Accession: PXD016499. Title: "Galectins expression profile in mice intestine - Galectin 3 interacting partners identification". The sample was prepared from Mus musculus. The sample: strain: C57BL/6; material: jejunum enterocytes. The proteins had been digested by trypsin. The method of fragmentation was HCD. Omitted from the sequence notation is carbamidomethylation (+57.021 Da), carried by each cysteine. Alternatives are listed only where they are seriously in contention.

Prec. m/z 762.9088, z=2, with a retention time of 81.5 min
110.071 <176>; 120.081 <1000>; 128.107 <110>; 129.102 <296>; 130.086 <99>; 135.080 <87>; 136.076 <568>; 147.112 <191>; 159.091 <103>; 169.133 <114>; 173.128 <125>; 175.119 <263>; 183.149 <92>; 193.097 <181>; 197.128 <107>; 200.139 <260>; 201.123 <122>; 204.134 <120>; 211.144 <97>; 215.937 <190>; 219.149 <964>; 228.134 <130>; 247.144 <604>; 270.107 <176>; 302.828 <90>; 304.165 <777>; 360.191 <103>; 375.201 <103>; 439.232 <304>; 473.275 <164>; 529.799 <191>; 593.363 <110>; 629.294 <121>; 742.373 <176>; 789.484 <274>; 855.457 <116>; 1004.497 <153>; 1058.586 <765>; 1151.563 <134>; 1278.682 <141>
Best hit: FVGYPGDPVYLLGK
Confidence: 99%
Next best: none close
Precursor error: +0.4 ppm; Matched intensity: 68%; Bonds covered: 7 of 13; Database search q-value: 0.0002; Source protein: Anoctamin-6 (Ano6, Q6P9J9); Protein positions: 577-590; Taxon: Mus musculus; Stretches of unproven order: F1-V2, P5-D7, P8-V9, Y10-L12
Peaks accounted for:
110.071 <176> (unknown); 120.081 <1000> (F immonium); 128.107 <110> (unknown); 129.102 <296> (y1-H2O); 130.086 <99> (y1-NH3); 135.080 <87> (unknown); 136.076 <568> (Y immonium); 147.112 <191> (y1); 159.091 <103> (unknown); 169.133 <114> (int(PV-CO)); 173.128 <125> (unknown); 175.119 <263> (unknown); 183.149 <92> (unknown); 193.097 <181> (unknown); 197.128 <107> (int(PV)); 200.139 <260> (unknown); 201.123 <122> (unknown); 204.134 <120> (y2); 211.144 <97> (unknown); 215.937 <190> (unknown); 219.149 <964> (a2); 228.134 <130> (unknown); 247.144 <604> (b2); 270.107 <176> (int(PGD)); 302.828 <90> (unknown); 304.165 <777> (b3); 360.191 <103> (int(PVY)); 375.201 <103> (unknown); 439.232 <304> (unknown); 473.275 <164> (int(PVYL)); 529.799 <191> (y10^2); 593.363 <110> (y5); 629.294 <121> (int(PGDPVY)); 742.373 <176> (unknown); 789.484 <274> (y7); 855.457 <116> (unknown); 1004.497 <153> (unknown); 1058.586 <765> (y10); 1151.563 <134> (unknown); 1278.682 <141> (unknown)